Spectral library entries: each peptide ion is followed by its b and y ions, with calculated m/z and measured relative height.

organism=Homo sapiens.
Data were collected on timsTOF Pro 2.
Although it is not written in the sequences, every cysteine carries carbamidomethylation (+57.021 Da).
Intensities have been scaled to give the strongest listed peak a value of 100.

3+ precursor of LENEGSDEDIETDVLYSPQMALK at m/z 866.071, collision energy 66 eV
243.134	26	b2
260.197	43	y2
357.177	41	b3
462.274	31	y4
486.219	46	b4
543.241	42	b5
590.333	9	y5
630.273	58	b6
687.386	100	y6
745.300	33	b7
774.418	43	y7
874.342	28	b8
937.481	55	y8
989.369	82	b9
1050.565	58	y9
1102.453	31	b10
1149.634	33	y10
1231.496	6	b11
1264.661	14	y11
1332.544	37	b12
1447.571	14	b13
1494.751	8	y13
1546.639	30	b14
1822.786	40	b16

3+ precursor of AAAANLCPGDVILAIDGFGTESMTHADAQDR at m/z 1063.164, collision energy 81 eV
214.119	93	b3
285.156	68	b4
338.156	76	y6++
399.199	60	b5
489.242	90	y4
512.283	75	b6
566.246	73	y10++
604.269	50	y5
672.313	47	b7
675.306	67	y6
783.336	22	y14++
811.847	86	y15++
812.365	37	y7
869.360	100	y16++
913.412	64	y8
925.902	30	y17++
941.415	32	b10
1017.963	46	y19++
1040.483	26	b11
1044.453	73	y9
1074.505	43	y20++
1131.485	31	y10
1153.567	46	b12
1181.553	18	y22++
1258.590	68	y24++
1260.527	35	y11
1266.651	49	b13
1338.605	46	y25++
1395.147	74	y26++
1418.596	23	y13
1452.169	42	y27++
1622.686	41	y15
1737.713	33	y16
1850.797	51	y17
1921.834	35	y18

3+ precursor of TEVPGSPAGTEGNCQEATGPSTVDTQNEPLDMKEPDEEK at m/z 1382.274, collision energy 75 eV
231.098	58	b2
276.155	29	y2
330.166	63	b3
571.272	72	b6
617.278	60	y5
617.287	54	y10++
665.813	100	y11++
959.423	72	y16++
1005.456	58	y8
1330.620	24	y11
1908.328	12	y36++

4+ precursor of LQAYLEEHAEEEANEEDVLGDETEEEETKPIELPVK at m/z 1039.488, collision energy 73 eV
242.150	100	b2
246.181	32	y2
313.187	28	b3
343.234	43	y3
456.318	34	y4
476.250	38	b4
585.361	30	y5
589.334	22	b5
592.783	27	b10++
641.866	35	y11++
657.304	30	b11++
698.445	23	y6
718.377	24	b6
721.825	28	b12++
757.344	25	b13++
770.909	28	y13++
795.497	86	y7
814.365	34	b14++
821.433	36	y14++
847.420	24	b7
878.887	76	b15++
885.954	23	y15++
923.592	35	y8
943.408	19	b16++
943.467	32	y16++
971.978	45	y17++
984.479	20	b8
1000.921	41	b17++
1024.640	8	y9
1028.520	48	y18++
1050.456	11	b18++
1055.516	18	b9
1078.054	38	y19++
1135.568	67	y20++
1153.683	25	y10
1184.558	19	b10
1200.089	22	y21++
1264.610	26	y22++
1282.725	13	y11
1313.601	23	b11
1321.632	23	y23++
1357.151	32	y24++
1411.768	17	y12
1442.643	5	b12
1486.193	15	y26++
1513.681	19	b13
1540.810	17	y13
1627.724	19	b14
1641.858	16	y14
1756.766	13	b15
1885.809	9	b16
1942.949	29	y17

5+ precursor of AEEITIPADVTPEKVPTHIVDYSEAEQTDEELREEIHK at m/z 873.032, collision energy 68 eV
201.087	100	b2
284.172	38	y2
328.174	12	y5++
330.130	38	b3
397.256	26	y3
443.214	29	b4
462.767	28	y7++
526.298	17	y4
527.288	11	y8++
544.261	16	b5
591.809	19	y9++
655.341	17	y5
657.345	7	b6
699.847	10	y11++
754.398	9	b7
763.876	19	y12++
797.422	15	b15++
811.442	18	y6
825.435	17	b8
828.397	12	y13++
845.949	9	b16++
863.916	20	y14++
924.526	13	y7
928.437	20	y15++
940.462	7	b9
971.953	23	y16++
1021.544	11	b19++
1039.531	6	b10
1053.485	16	y17++
1053.569	16	y8
1110.998	42	y18++
1128.592	16	b21++
1160.532	19	y19++
1182.611	16	y9
1217.074	6	y20++
1237.631	17	b12
1297.638	7	y10
1336.128	16	y22++
1384.654	16	y23++
1398.686	2	y11
1434.188	17	y24++
1498.236	11	y25++
1526.745	8	y12
1562.757	6	y26++
1611.283	13	y27++
1654.788	19	b30++
1655.787	10	y13
1661.807	6	y28++
1711.342	8	y29++
1726.824	10	y14
1768.855	14	y30++
1942.899	5	y16

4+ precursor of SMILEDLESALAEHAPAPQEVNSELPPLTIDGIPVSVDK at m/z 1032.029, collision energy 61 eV
332.164	66	b3
448.240	80	y4
644.361	27	y6
677.385	83	y13++
689.317	28	b6
725.911	100	y14++
814.467	79	y8
929.494	58	y9
1281.605	79	b24++
1450.815	46	y14
1563.899	55	y15

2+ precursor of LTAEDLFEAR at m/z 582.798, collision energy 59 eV
175.119	18	y1
215.139	15	b2
246.156	42	y2
286.176	8	b3
375.199	27	y3
522.267	52	y4
530.246	13	b5
635.351	100	y5
750.378	76	y6
879.421	41	y7
950.458	93	y8
1051.505	49	y9

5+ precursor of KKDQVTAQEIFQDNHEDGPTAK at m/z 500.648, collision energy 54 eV
257.197	34	b2
473.272	61	y5
500.283	34	b4
588.299	61	y6
599.351	47	b5
717.341	100	y7
771.436	27	b7
854.400	17	y8

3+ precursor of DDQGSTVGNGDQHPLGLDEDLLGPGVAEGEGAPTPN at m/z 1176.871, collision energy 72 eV
230.114	98	y2
331.161	28	y3
359.120	34	b3
416.141	45	b4
428.214	100	y4
503.173	34	b5
556.273	26	y6
656.263	47	b13++
685.315	8	y7
703.289	16	b7
742.337	58	y8
871.379	38	y9
942.416	30	y10
1167.528	35	b23++
1195.559	16	y13
1252.580	20	y14
1311.520	48	b13
1365.664	20	y15
1408.572	18	b14

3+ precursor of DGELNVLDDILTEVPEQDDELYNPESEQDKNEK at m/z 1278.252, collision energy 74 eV
173.056	16	b2
302.098	62	b3
390.198	28	y3
415.182	57	b4
518.293	22	y4
529.225	53	b5
602.278	56	y10++
628.294	100	b6
633.320	15	y5
659.299	44	y11++
740.831	22	y12++
741.378	48	b7
761.379	21	y6
797.373	9	y13++
856.405	19	b8
861.894	25	y14++
890.421	24	y7
919.408	21	y15++
971.432	33	b9
976.921	11	y16++
977.453	19	y8
1040.951	12	y17++
1084.516	10	b10
1105.472	5	y18++
1106.496	15	y9
1153.998	79	y19++
1197.600	11	b11
1203.533	24	y20++
1203.549	26	y10
1268.054	29	y21++
1298.647	10	b12
1317.592	9	y11
1318.578	28	y22++
1375.120	16	y23++
1427.690	11	b13
1431.662	18	y24++
1480.655	18	y12
1489.175	16	y25++
1526.758	19	b14
1546.689	27	y26++
1593.739	3	y13
1603.231	27	y27++
1652.765	19	y28++
1709.786	13	y29++
1722.782	6	y14
1766.328	16	y30++
1837.809	12	y15
1880.912	6	b17
1952.836	16	y16
1995.939	6	b18